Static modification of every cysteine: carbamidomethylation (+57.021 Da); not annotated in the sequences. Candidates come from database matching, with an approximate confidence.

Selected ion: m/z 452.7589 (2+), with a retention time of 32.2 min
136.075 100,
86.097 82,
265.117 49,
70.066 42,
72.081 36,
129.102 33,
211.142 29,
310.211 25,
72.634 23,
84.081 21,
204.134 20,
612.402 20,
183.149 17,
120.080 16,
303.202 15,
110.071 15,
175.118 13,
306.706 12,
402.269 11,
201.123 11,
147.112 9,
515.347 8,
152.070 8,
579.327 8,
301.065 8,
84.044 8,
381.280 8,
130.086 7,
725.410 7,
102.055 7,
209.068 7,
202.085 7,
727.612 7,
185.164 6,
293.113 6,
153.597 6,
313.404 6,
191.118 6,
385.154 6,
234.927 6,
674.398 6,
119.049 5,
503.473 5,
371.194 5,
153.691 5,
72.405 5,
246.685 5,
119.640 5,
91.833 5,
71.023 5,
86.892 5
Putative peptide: YEPLVVGK
Confidence in the match: secure, 99%
Other possibilities: none
Modified residues: none; Formula: C43H69N9O12; Calculated monoisotopic mass: 903.5066 Da; Precursor error: -3.7 ppm; Explained intensity: 71%; Cleavages seen: 6 of 7; Species: Nitrospira moscoviensis; Residues the ladder does not order: Y1-E2
What each peak is:
mz,ion
70.066,imm(P)
72.081,imm(V)
84.044,imm(E-H2O)
84.081,imm(K-NH3)
86.097,imm(L/I)
102.055,imm(E)
129.102,y(1)-H2O
130.086,y(1)-NH3
136.075,imm(Y)
147.112,y(1)
183.149,internal PL-CO
204.134,y(2)
211.142,internal PL
265.117,a(2)
293.113,b(2)
303.202,y(3)
306.706,y(6)^2
310.211,internal PLV
402.269,y(4)
515.347,y(5)
612.402,y(6)

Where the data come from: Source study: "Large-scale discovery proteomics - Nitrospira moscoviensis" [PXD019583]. Taxon: Nitrospira moscoviensis. Sample conditions: run type: fraction series; strain: M-1; genome: NZ_CP011801.1; material: cells; medium: NOB mineral salts medium with nitrite; setting: membrane bioreactor, steady state; extract: soluble protein fraction, high pH reversed-phase fractionated; fraction: high pH fraction 8. Enzyme: trypsin. Spectrometer: Q Exactive.